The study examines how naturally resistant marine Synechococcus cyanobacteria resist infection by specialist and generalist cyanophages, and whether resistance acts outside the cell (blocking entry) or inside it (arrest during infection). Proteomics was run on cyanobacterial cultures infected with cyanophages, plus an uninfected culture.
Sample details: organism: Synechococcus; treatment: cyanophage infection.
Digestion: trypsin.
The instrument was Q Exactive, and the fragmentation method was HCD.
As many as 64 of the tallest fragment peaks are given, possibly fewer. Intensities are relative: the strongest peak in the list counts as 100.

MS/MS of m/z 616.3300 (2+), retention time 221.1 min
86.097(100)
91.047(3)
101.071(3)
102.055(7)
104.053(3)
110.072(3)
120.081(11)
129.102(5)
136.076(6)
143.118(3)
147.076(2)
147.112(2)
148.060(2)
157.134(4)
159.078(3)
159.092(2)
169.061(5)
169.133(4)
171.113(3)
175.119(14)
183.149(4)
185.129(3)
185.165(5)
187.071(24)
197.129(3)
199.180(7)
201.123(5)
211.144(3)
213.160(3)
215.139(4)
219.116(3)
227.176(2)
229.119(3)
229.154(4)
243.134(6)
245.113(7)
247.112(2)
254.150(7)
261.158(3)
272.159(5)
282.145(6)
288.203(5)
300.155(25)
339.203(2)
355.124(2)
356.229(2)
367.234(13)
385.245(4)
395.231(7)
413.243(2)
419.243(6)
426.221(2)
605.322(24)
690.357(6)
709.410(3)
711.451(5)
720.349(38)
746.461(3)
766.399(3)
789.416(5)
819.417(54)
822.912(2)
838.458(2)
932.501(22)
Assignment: EGLIVDWMLR (0.99)
Modifications: none
Elemental formula: C56H90N14O15S
Cleavages seen: 8 of 9
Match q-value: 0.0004
Assigned peaks: y(1) at 175.119, y(2) at 288.203, y(3) at 419.243, y(4) at 605.322, y(5) at 720.349, y(6) at 819.417, y(7) at 932.501, b(2) at 187.071, b(3) at 300.155, b(4) at 413.243, b(2)-H2O at 169.061, b(3)-H2O at 282.145, b(4)-H2O at 395.231, a(1) at 102.055, a(2) at 159.078, a(3) at 272.159, a(4) at 385.245, int. GL-CO at 143.118, int. GL at 171.113, int. IV-CO at 185.165, int. LI-CO at 199.180, int. IV at 213.160, int. LI at 227.176, imm L/I at 86.097, imm M at 104.053, imm W at 159.092